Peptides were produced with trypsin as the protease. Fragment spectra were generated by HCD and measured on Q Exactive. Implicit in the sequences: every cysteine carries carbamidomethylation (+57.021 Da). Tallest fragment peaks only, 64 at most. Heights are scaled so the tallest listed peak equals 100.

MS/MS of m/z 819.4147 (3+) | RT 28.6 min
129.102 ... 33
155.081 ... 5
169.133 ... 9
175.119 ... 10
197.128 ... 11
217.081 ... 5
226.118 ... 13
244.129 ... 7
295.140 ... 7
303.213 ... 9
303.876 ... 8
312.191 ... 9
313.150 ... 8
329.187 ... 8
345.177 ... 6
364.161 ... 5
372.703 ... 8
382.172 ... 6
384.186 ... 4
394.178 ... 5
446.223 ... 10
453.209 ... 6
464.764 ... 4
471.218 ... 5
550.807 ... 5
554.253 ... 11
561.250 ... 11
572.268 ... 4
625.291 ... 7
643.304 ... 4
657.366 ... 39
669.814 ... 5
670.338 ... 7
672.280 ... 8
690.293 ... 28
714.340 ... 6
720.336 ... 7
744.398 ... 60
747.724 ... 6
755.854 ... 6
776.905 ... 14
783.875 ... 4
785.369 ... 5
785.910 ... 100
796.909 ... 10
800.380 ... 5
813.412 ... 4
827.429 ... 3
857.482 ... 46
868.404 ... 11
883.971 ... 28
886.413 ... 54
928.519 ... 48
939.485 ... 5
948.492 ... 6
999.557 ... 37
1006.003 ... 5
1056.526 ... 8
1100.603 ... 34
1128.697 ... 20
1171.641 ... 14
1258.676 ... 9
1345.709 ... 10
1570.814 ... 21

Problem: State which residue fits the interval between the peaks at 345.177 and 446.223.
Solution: The gap is 101.046, which matches threonine (T), residue mass 101.048.

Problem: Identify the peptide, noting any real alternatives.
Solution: TDKTDEPVPGASSATAALSPQEKR
Match confidence: very high
Alternative assignments: none in contention

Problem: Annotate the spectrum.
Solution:
155.081 PG internal
169.133 PV-CO internal
175.119 y_1
197.128 PV internal
217.081 b_2
226.118 PQ internal
244.129 DK internal
295.140 SPQ-H2O internal
303.213 y_2
313.150 SPQ internal
329.187 y_5²⁺
345.177 b_3
372.703 y_6²⁺
394.178 b_7²⁺
446.223 b_4
464.764 y_8²⁺
471.218 PGASSA internal
550.807 y_10²⁺
561.250 b_5
657.366 y_5
669.814 b_14-H2O²⁺
672.280 b_6-H2O
690.293 b_6
720.336 b_15-H2O²⁺
744.398 y_6
755.854 b_16-H2O²⁺
776.905 y_16-H2O²⁺
785.910 y_16²⁺
800.380 b_17²⁺
813.412 parent-H2O³⁺
857.482 y_7
868.404 b_8-H2O
883.971 y_18²⁺
886.413 b_8
928.519 y_8
939.485 y_19-H2O²⁺
948.492 y_19²⁺
999.557 y_9
1006.003 y_20²⁺
1056.526 y_21²⁺
1100.603 y_10
1171.641 y_11
1258.676 y_12
1345.709 y_13
1570.814 y_16

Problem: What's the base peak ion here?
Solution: The peak at m/z 785.910 comes from y_16²⁺, that is, the last 16 residues (PGASSATAALSPQEKR), charge 2+.

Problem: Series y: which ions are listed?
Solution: y1, y2, y5, y6, y7, y8, y9, y10, y11, y12, y13, y16, y18, y19, y20 and y21.